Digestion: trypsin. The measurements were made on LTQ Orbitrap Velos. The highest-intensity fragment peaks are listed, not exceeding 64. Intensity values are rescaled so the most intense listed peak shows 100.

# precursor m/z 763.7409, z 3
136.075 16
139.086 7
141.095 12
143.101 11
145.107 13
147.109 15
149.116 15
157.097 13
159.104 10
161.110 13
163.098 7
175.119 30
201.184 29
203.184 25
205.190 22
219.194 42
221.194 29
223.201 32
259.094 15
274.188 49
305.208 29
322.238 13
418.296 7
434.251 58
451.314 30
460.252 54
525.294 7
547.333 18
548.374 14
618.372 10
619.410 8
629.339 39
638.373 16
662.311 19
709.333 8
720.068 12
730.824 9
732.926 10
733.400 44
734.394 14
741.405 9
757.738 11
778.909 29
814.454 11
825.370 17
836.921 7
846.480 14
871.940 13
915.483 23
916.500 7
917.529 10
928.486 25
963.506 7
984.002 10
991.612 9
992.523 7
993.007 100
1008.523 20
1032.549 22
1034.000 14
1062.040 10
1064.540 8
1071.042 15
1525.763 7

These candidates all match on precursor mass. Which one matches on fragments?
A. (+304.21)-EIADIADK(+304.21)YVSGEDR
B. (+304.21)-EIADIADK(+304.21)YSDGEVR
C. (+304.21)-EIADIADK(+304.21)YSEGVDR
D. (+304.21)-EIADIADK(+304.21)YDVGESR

B

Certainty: high
Interpreted peaks: 136.08 Imm-Y, 175.12 y1, 274.19 y2, 434.25 b1, 460.25 y4, 547.33 b2, 618.37 b3, 629.34 y8(2+), 662.31 y6, 732.93 b8(2+), 733.40 b4, 757.74 precursor-H2O(3+), 778.91 y11(2+), 814.45 b9(2+), 825.37 y7, 846.48 b5, 871.94 y13(2+), 915.48 b11(2+), 917.53 b6, 928.49 y14(2+), 1008.52 b13(2+), 1032.55 b7